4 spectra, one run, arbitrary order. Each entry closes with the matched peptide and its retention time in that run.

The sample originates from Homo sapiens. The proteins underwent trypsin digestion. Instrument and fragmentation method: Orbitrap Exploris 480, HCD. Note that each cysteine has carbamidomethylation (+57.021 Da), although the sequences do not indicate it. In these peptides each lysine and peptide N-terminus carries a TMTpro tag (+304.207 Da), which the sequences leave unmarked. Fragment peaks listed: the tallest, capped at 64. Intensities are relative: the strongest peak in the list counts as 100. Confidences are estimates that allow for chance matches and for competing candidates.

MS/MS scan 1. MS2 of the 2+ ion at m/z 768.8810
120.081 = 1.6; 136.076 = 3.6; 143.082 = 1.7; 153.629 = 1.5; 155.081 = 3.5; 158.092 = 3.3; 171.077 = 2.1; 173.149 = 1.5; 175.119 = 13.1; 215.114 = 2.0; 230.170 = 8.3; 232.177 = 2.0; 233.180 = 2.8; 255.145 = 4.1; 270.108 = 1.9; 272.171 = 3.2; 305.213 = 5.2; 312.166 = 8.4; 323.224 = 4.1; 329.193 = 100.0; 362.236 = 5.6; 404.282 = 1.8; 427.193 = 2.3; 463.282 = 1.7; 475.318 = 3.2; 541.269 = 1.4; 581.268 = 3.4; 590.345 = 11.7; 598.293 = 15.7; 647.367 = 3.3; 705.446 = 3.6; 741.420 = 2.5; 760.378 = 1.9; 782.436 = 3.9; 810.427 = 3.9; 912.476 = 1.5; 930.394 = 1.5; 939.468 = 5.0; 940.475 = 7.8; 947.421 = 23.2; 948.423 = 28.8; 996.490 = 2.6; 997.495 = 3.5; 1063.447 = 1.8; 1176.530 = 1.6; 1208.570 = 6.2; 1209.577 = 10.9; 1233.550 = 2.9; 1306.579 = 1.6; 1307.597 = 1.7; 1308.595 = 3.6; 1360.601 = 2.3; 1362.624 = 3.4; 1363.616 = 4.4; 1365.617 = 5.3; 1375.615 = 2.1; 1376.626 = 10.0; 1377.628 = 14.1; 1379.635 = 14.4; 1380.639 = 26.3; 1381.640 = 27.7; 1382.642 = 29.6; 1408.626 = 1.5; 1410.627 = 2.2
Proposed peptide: GLDGYQ(+0.98)GPDGPR - almost certain, 99%
Matched peaks:
329.193 → y3
947.421 → y9
598.293 → y6
175.119 → y1
590.345 → b3
312.166 → y3-NH3
1208.570 → b9
362.236 → b1
305.213 → tag ion
939.468 → b6
255.145 → y2-NH3
782.436 → a5
810.427 → b5
136.076 → Imm-Y
155.081 → internal-GP
581.268 → y6-NH3
647.367 → b4
158.092 → y1-NH3
475.318 → b2
272.171 → y2
996.490 → b7
427.193 → y4-NH3
760.378 → p-NH3(2+)
270.108 → internal-GPD
930.394 → y9-NH3
541.269 → y5
Eluted at 51.8 min

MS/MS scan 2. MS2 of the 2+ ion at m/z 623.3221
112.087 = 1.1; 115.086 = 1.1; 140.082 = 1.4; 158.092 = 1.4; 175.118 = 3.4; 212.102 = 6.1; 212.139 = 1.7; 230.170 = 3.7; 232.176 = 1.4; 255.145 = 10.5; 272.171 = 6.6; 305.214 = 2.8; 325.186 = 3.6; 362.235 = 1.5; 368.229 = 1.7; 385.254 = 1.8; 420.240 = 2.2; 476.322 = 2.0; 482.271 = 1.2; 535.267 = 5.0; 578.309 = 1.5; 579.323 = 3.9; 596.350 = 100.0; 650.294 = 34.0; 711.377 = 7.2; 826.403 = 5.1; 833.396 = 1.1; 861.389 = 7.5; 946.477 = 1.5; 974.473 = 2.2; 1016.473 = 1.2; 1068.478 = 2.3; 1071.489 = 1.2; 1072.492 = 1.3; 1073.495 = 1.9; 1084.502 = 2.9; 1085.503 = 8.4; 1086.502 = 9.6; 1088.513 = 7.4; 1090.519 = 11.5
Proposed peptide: DDN(+0.98)PNLPR - almost certain, 99%
Matched peaks:
596.350 → y5
650.294 → b3
255.145 → y2-NH3
861.389 → b5
711.377 → y6
272.171 → y2
212.102 → internal-PN
826.403 → y7
535.267 → b2
579.323 → y5-NH3
325.186 → internal-PNL
175.118 → y1
305.214 → tag ion
420.240 → b1
974.473 → b6
385.254 → y3
368.229 → y3-NH3
946.477 → a6
158.092 → y1-NH3
482.271 → y4-NH3
112.087 → Imm-R-NH3
833.396 → a5
Eluted at 38.6 min

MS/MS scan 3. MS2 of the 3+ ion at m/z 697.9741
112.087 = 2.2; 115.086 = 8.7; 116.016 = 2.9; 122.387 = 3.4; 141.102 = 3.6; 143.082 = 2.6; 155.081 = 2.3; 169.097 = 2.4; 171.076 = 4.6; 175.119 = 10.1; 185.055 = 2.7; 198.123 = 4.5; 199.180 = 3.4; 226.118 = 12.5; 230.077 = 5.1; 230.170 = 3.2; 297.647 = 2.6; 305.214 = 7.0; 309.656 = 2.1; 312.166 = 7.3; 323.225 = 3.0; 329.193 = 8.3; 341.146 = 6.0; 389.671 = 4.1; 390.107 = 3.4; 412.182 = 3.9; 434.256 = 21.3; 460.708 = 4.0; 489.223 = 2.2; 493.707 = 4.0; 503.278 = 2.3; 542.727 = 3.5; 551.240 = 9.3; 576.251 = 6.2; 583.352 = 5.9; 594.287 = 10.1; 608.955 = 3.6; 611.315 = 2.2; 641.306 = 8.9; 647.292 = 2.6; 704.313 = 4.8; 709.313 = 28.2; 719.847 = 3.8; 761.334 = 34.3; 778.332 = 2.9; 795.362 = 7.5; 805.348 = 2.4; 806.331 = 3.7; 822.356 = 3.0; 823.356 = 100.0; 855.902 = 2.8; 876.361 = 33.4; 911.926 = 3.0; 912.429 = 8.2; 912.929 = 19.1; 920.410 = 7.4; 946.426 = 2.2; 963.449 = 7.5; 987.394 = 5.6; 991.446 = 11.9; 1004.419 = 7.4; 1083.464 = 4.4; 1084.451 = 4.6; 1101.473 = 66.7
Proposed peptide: ECDNPAPQN(+0.98)GGASCPGR - almost certain, 99%
Matched peaks:
823.356 → b4
1101.473 → y11
761.334 → y8
876.361 → y9
709.313 → b3
434.256 → b1
226.118 → internal-PQ
991.446 → b6
594.287 → b2
175.119 → y1
551.240 → y11(2+)
329.193 → y3
963.449 → a6
795.362 → a4
920.410 → b5
1004.419 → y10
312.166 → y3-NH3
305.214 → tag ion
576.251 → y5
341.146 → internal-PQN(+0.98)
987.394 → y10-NH3
230.077 → internal-DN
704.313 → y7
1084.451 → y11-NH3
198.123 → internal-PQ-CO
1083.464 → y11-H2O
493.707 → y10-H2O(2+)
412.182 → internal-APQN(+0.98)
806.331 → b4-NH3
141.102 → internal-PA-CO
542.727 → y11-NH3(2+)
390.107 → internal-CDN
647.292 → y6
169.097 → internal-PA
805.348 → b4-H2O
155.081 → internal-PG
489.223 → y4
112.087 → Imm-R-NH3
Eluted at 29.3 min

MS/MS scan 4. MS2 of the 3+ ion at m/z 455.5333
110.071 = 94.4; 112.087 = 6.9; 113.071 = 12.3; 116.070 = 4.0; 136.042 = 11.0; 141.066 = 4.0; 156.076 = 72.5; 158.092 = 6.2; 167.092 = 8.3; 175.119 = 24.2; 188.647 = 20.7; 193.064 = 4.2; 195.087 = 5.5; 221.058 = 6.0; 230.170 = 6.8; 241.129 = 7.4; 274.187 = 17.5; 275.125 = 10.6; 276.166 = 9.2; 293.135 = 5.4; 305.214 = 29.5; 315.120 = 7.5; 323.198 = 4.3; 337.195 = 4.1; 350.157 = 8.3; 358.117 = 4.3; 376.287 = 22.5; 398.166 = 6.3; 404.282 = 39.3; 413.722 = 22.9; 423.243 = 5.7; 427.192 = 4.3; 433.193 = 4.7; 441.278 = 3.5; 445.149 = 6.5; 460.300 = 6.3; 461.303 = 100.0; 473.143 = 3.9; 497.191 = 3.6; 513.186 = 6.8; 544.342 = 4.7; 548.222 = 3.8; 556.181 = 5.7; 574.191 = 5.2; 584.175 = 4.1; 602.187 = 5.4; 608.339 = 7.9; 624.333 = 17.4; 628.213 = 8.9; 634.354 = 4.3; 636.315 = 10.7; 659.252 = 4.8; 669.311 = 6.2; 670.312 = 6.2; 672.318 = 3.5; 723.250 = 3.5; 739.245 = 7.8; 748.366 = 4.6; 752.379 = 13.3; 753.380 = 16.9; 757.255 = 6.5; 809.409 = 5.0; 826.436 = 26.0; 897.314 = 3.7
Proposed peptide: VGM(+31.99)EDM(+15.99)GHH - highly likely, 90%
Matched peaks:
461.303 → b2
110.071 → Imm-H
156.076 → y1
404.282 → b1
305.214 → tag ion
376.287 → a1
624.333 → b3
753.380 → b4
275.125 → y2-H2O
167.092 → internal-GH-CO
350.157 → y3
221.058 → internal-GM(+31.99)
195.087 → internal-GH
293.135 → y2
433.193 → y4-CH4SO
193.064 → internal-GM(+31.99)-CO
548.222 → y5-CH4SO
897.314 → y8-CH4SO
497.191 → y4
723.250 → y6-H2O
Eluted at 20.8 min